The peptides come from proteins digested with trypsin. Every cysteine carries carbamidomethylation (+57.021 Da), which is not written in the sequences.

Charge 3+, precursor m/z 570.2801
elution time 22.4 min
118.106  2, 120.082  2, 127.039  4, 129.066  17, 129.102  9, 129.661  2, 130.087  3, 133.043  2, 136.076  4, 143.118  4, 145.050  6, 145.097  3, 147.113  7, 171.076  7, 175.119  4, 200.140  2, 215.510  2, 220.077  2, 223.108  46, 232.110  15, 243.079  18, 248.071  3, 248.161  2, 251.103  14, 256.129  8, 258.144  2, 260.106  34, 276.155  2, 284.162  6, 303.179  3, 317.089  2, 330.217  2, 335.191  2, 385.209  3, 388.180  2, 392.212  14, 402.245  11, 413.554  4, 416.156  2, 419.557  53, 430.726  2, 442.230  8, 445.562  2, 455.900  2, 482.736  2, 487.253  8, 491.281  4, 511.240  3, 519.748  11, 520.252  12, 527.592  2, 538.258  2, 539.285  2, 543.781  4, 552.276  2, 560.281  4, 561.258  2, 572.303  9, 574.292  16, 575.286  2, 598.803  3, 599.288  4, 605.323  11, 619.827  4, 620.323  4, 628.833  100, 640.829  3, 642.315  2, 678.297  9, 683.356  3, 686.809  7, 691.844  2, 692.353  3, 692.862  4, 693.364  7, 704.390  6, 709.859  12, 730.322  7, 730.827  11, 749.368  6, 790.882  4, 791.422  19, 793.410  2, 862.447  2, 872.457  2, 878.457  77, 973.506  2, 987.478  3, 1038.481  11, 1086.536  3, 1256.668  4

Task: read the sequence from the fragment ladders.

In neutral form, the 3+ precursor at m/z 570.2801 has a mass of 1707.818 Da.

Reading from the C-terminal end, the y series starts at water plus a proton (19.018):
y1 147.113: +128.095 = K
y2 248.161: +101.048 = T
y3 335.191: +87.030 = S
y4 392.212: +57.021 = G
y5 491.281: +99.069 = V
y6 605.323: +114.042 = N
y7 704.390: +99.067 = V
y8 791.422: +87.032 = S
y9 878.457: +87.035 = S
y10 1038.481: +160.024 = C(+57.02)
End of the y ladder to MH+: 670.34 = residues left unassigned

These singly charged ions give only part of the sequence: [670.34]CSSVNVGSTK.

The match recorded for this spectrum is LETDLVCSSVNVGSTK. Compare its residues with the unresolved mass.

670.34 Da is LETDLV, whose residues add up to 670.354.
Whole peptide: calculated 1707.835 Da, measured 1707.818.

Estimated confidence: probable
Marked peaks:
* 129.102 = y1-H2O
* 130.087 = y1-NH3
* 133.043 = Imm-C(cam)
* 147.113 = y1
* 248.161 = y2
* 335.191 = y3
* 388.180 = internal SSVN
* 392.212 = y4
* 430.726 = y9-H2O^2+
* 491.281 = y5
* 511.240 = y10-NH3^2+
* 519.748 = y10^2+
* 520.252 = y10^2+ M+1
* 560.281 = y11-H2O^2+
* 605.323 = y6
* 704.390 = y7
* 791.422 = y8
* 878.457 = y9
* 1038.481 = y10